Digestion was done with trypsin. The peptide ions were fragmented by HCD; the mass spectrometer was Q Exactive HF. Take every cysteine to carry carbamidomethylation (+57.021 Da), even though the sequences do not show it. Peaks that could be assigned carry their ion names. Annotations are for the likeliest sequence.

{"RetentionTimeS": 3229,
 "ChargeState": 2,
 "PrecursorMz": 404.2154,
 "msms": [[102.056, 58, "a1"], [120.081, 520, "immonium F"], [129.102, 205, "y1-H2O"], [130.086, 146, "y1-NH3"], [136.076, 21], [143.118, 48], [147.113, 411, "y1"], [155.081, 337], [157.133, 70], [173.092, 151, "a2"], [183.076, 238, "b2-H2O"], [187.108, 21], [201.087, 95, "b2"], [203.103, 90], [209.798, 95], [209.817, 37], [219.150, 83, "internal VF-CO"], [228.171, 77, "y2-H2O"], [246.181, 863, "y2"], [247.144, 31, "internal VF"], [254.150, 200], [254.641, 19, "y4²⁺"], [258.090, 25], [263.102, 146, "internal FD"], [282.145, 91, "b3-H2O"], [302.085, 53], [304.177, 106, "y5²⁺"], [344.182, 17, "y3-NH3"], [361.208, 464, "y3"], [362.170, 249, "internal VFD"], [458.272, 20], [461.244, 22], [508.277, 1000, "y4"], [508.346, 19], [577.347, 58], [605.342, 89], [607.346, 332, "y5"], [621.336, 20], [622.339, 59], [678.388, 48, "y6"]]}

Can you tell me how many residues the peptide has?
A total of 7 residues.

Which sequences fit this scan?
EAVFDVK
Estimated confidence: near certain, 99%
Lower-ranked matches: nothing close

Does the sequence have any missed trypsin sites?
None were missed.

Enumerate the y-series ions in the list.
y1, y2, y3, y4, y5 and y6.

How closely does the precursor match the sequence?
The error is -1.5 ppm, given a calculated m/z of 404.2160.